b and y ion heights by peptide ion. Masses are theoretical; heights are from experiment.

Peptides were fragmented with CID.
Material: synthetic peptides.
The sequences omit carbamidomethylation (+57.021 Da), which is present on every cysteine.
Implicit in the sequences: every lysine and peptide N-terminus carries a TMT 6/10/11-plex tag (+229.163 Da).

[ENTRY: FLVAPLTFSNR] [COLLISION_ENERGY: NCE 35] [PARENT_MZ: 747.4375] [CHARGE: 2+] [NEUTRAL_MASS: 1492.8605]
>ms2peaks
{289.162, 10} "y2+",{312.659, 20} "y5++",{376.194, 80} "y3+",{377.239, 580} "b1+",{490.323, 830} "b2+"
{523.262, 60} "y4+",{589.391, 940} "b3+",{624.310, 50} "y5+",{660.428, 980} "b4+",{737.394, 30} "y6+"
{757.481, 20} "b5+",{834.447, 950} "y7+",{870.565, 160} "b6+",{905.484, 1000} "y8+",{971.613, 140} "b7+"
{1004.552, 770} "y9+",{1117.636, 680} "y10+",{1118.681, 310} "b8+",{1205.713, 40} "b9+",{1319.756, 90} "b10+"

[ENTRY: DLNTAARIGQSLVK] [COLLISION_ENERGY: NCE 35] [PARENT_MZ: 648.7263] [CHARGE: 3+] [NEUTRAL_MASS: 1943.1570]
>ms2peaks
{345.197, 600} "b1+",{376.276, 760} "y1+",{430.774, 80} "y6++",{458.281, 160} "b2+",{475.344, 760} "y2+"
{486.277, 440} "b7++",{487.316, 200} "y7++",{542.819, 40} "b8++",{565.366, 80} "y8++",{571.330, 120} "b9++"
{572.324, 360} "b3+",{588.428, 400} "y3+",{600.885, 200} "y9++",{635.359, 280} "b10++",{636.404, 240} "y10++"
{673.372, 200} "b4+",{675.460, 520} "y4+",{678.875, 360} "b11++",{686.927, 280} "y11++",{735.417, 680} "b12++"
{744.409, 960} "b5+",{784.952, 400} "b13++",{800.491, 1000} "y13++",{803.519, 120} "y5+",{815.446, 240} "b6+"
{860.540, 480} "y6+",{971.547, 40} "b7+",{973.624, 320} "y7+",{1568.896, 40} "b13+"

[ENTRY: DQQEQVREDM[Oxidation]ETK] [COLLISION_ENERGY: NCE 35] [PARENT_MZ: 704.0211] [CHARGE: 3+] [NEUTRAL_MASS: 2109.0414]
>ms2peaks
{345.197, 130} "b1+",{376.276, 70} "y1+",{377.204, 10} "y4++",{473.256, 40} "b2+",{477.323, 120} "y2+"
{557.296, 80} "b7++",{577.290, 30} "y7++",{601.314, 60} "b3+",{606.366, 60} "y3+",{621.817, 80} "b8++"
{626.824, 30} "y8++",{679.331, 1000} "b9++",{690.853, 150} "y9++",{730.357, 110} "b4+",{752.849, 20} "b10++"
{753.401, 230} "y4+",{755.374, 20} "y10++",{817.370, 90} "b11++",{819.404, 20} "y11++",{858.415, 60} "b5+"
{868.428, 30} "y5+",{883.433, 130} "y12++",{957.484, 40} "b6+",{997.471, 10} "y6+",{1357.655, 10} "b9+"